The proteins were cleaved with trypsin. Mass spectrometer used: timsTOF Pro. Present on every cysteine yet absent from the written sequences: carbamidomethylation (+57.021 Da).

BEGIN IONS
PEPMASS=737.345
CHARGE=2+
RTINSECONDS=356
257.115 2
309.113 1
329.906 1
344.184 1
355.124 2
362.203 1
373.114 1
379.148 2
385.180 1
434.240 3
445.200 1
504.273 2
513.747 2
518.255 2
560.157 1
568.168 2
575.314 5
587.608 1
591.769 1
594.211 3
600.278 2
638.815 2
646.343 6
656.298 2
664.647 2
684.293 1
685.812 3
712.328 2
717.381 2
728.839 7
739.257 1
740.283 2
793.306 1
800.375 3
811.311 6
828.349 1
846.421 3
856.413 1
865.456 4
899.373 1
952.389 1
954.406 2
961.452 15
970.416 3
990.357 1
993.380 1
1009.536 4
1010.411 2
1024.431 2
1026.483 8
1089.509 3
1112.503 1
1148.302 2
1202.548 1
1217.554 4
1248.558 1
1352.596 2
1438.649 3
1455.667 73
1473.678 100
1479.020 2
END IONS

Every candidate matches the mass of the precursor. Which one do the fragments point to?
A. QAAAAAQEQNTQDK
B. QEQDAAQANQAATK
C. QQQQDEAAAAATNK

C, namely QQQQDEAAAAATNK.

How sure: near certain
What each peak is: y3 362.203, y5 504.273, y6 575.314, y7 646.343, y8 717.381, y9 846.421, y10 961.452, y11 1089.509, y12 1217.554, b3 385.180, b7 828.349, b8 899.373, b9 970.416, b11 1112.503, y3-H2O 344.184, y12-H2O 2+ 600.278, b6-NH3 740.283, b7-NH3 811.311, b9-H2O 952.389, b10-NH3 1024.431, precursor-NH3 2+ 728.839, precursor 1473.678